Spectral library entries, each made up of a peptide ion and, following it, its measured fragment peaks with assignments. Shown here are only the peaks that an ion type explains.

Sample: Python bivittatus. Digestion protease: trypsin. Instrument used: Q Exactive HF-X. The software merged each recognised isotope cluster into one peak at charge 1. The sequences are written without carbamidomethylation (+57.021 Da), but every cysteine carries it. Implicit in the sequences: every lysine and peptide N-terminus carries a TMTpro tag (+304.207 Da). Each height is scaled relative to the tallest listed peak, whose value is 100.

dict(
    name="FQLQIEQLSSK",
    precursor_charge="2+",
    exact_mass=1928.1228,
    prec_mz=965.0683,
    peaks={120.081: (2, "immonium F"), 305.214: (19, "tag ion"), 424.288: (9, "a1"), 451.320: (28, "y1"), 452.283: (30, "b1"), 538.352: (20, "y2"), 552.347: (3, "a2"), 580.341: (33, "b2"), 625.384: (31, "y3"), 665.431: (6, "a3"), 693.425: (24, "b3"), 738.469: (17, "y4"), 793.489: (7, "a4"), 821.484: (45, "b4"), 849.499: (5, "y5-NH3"), 866.528: (14, "y5"), 906.573: (3, "a5"), 934.569: (22, "b5"), 956.066: (3, "p-H2O++"), 977.558: (5, "y6-H2O"), 995.569: (22, "y6"), 1063.611: (22, "b6"), 1108.654: (14, "y7"), 1163.676: (3, "a7"), 1191.670: (21, "b7"), 1218.702: (2, "y8-H2O"), 1219.688: (4, "y8-NH3"), 1236.712: (9, "y8"), 1304.754: (12, "b8"), 1349.796: (7, "y9"), 1373.776: (2, "b9-H2O"), 1391.788: (5, "b9"), 1477.851: (5, "y10"), 1929.132: (100, "p")}
)
Match confidence: 99%

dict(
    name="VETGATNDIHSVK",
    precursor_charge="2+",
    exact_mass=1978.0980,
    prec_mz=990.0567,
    peaks={305.214: (6, "tag ion"), 376.288: (5, "a1"), 404.283: (16, "b1"), 451.320: (22, "y1"), 505.330: (1, "a2"), 533.325: (10, "b2"), 550.388: (10, "y2"), 619.410: (1, "y3-H2O"), 634.373: (5, "b3"), 637.420: (20, "y3"), 691.394: (3, "b4"), 734.437: (2, "a5"), 756.468: (2, "y4-H2O"), 762.431: (6, "b5"), 774.479: (18, "y4"), 863.479: (3, "b6"), 887.563: (14, "y5"), 977.521: (2, "b7"), 1002.590: (3, "y6"), 1074.533: (2, "b8-H2O"), 1092.549: (24, "b8"), 1116.634: (3, "y7"), 1177.637: (1, "a9"), 1205.633: (11, "b9"), 1217.682: (3, "y8"), 1288.722: (1, "y9"), 1314.697: (3, "a10"), 1324.678: (1, "b10-H2O"), 1342.691: (12, "b10"), 1345.741: (4, "y10"), 1401.730: (2, "a11"), 1411.712: (6, "b11-H2O"), 1429.722: (7, "b11"), 1446.787: (5, "y11"), 1500.796: (2, "a12"), 1510.781: (5, "b12-H2O"), 1528.791: (4, "b12"), 1557.817: (2, "y12-H2O"), 1575.830: (5, "y12"), 1979.103: (100, "p")}
)
Match confidence: 99%